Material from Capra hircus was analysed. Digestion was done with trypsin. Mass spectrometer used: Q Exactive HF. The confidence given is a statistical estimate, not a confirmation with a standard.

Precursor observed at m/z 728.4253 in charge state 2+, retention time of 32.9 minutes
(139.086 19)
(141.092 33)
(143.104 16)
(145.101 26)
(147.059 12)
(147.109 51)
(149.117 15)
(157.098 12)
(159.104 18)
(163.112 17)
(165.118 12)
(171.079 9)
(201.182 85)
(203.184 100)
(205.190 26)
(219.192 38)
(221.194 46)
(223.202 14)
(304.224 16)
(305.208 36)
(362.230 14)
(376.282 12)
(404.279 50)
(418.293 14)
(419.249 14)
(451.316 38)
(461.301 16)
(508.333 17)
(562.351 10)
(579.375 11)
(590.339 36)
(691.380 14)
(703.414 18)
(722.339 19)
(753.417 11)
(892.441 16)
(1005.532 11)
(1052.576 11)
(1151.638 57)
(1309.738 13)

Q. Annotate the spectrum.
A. y1 +K(+304.21) (451.316); y2 +G (508.333); y3 +A (579.375); y4 +C(+71.04) (753.417); y7 +GEL (1052.576); b1 +(+304.21)-V (404.279); b2 +G (461.301); b3 +E (590.339); b4 +L (703.414); b7 +C(+71.04)AG (1005.532); a1 (376.282); a3 (562.351)

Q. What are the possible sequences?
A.
  (+304.21)-VGELC(+71.04)AGK(+304.21): high

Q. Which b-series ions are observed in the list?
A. b1, b2, b3, b4 and b7.

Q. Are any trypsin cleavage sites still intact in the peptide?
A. There are none.

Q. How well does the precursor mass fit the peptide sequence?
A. Compared with the calculated m/z (728.4261), the error amounts to -1.1 ppm.

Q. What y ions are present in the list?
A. y1, y2, y3, y4 and y7.